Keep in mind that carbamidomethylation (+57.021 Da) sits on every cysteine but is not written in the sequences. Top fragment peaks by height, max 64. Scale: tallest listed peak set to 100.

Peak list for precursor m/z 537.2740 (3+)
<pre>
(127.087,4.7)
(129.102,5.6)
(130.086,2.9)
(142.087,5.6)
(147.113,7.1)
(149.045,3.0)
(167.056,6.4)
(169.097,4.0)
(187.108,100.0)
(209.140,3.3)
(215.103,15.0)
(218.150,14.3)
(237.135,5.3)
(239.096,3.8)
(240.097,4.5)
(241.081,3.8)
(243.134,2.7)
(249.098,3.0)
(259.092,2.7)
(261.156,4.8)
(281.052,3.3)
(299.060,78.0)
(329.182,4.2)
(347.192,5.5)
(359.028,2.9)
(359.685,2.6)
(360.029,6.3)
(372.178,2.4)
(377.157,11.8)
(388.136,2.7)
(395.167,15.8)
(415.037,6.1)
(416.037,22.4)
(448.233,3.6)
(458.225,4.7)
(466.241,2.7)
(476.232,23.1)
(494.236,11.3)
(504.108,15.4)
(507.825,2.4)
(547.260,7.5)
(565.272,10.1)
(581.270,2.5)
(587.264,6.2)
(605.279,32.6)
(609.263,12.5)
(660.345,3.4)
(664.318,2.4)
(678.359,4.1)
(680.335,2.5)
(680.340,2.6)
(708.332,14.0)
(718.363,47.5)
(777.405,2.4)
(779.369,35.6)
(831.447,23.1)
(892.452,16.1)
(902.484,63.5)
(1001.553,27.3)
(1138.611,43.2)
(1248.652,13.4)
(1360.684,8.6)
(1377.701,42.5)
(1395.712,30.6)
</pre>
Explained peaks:
- 147.11: y1
- 218.15: y2
- 347.19: y3
- 476.23: y4
- 605.28: y5
- 718.36: y6
- 359.69: y6^2+
- 831.45: y7
- 902.48: y8
- 1001.55: y9
- 1138.61: y10
- 1395.71: y12
- 215.10: b2
- 609.26: b5
- 708.33: b6
- 779.37: b7
- 892.45: b8
- 129.10: y1-18
- 130.09: y1-17
- 329.18: y3-18
- 458.23: y4-18
- 587.26: y5-18
- 1248.65: y11-18
- 1377.70: y12-18
- 187.11: a2
- 581.27: a5
- 680.34: a6
- 209.14: int(HV-28)
- 237.14: int(HV)
- 241.08: int(EE-18)
- 243.13: int(LE)
- 259.09: int(EE)
- 372.18: int(LEE)
- 377.16: int(EQH-18)
- 388.14: int(EEE)
- 395.17: int(EQH)
- 494.24: int(VEQH)
Peptide: DVEQHVAILEEEAK
Assignment confidence: confident
PTMs: none
Calculated mass: 1608.7995 Da
Precursor mass error: +0.4 ppm
Matched intensity: 75%
Bond coverage: 11 of 13
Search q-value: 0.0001
Protein: Probable ATP-dependent RNA helicase DDX46 (LOC113507674, A0A7E5WZR3)
Protein's organism: Trichoplusia ni
Stretches of unproven order: D1-V2, E3-Q4

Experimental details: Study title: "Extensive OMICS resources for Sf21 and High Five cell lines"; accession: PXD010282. The study's record names Spodoptera frugiperda and Trichoplusia ni. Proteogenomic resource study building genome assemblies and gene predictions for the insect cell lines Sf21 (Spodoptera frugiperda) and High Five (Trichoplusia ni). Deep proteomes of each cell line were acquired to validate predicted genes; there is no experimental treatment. Peptides were generated by digestion with trypsin. Note that fragments of known charge are reported as if singly charged.